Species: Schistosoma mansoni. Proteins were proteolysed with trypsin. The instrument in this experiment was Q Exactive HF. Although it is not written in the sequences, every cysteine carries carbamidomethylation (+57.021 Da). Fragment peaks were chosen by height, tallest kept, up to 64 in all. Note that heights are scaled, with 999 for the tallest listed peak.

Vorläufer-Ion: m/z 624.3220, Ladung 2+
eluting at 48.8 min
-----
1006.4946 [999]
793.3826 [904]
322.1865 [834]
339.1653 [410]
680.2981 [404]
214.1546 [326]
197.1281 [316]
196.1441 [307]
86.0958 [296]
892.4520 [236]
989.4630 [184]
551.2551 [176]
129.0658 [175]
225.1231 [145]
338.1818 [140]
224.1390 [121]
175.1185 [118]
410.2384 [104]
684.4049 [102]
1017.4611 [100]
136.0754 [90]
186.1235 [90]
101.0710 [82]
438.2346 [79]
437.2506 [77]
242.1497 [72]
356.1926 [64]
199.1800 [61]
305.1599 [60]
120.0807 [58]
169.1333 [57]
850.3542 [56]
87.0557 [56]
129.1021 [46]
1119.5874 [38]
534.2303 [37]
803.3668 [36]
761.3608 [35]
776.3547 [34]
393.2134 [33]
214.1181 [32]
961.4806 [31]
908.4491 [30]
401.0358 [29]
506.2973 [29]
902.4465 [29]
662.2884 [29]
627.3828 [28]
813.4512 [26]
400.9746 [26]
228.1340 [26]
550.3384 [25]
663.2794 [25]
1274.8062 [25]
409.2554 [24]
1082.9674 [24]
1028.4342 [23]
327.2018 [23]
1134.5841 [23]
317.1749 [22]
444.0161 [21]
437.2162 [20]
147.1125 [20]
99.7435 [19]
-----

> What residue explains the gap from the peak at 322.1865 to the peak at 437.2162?
Delta = 115.0297; match: aspartate (D) (residue mass 115.0269).

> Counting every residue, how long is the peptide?
10 residues in total.

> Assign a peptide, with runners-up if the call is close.
QINVIENDFR (0.99)

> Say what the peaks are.
ion	m/z
immonium L/I	86.0958
immonium N	87.0557
a1	101.0710
immonium F	120.0807
y1	175.1185
internal-NV-CO	186.1235
internal-NV	214.1181
a2	214.1546
b2-H2O	224.1390
b2-NH3	225.1231
internal-IN	228.1340
b2	242.1497
y2-NH3	305.1599
y2	322.1865
internal-INV	327.2018
b3-H2O	338.1818
b3-NH3	339.1653
b3	356.1926
y3	437.2162
b4-H2O	437.2506
b4-NH3	438.2346
y4-NH3	534.2303
b5-H2O	550.3384
y4	551.2551
y5-H2O	662.2884
y5-NH3	663.2794
y5	680.2981
y6-NH3	776.3547
y6	793.3826
y7	892.4520
b8-H2O	908.4491
y8-NH3	989.4630
y8	1006.4946
y9	1119.5874

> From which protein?
Putative alpha-actinin (G4VBW4), residues 50 to 59.

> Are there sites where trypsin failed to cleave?
No.

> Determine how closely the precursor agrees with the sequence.
Compared with the calculated m/z (624.3226), the error amounts to -0.9 ppm.

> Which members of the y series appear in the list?
y1, y2, y3, y4, y5, y6, y7, y8 and y9.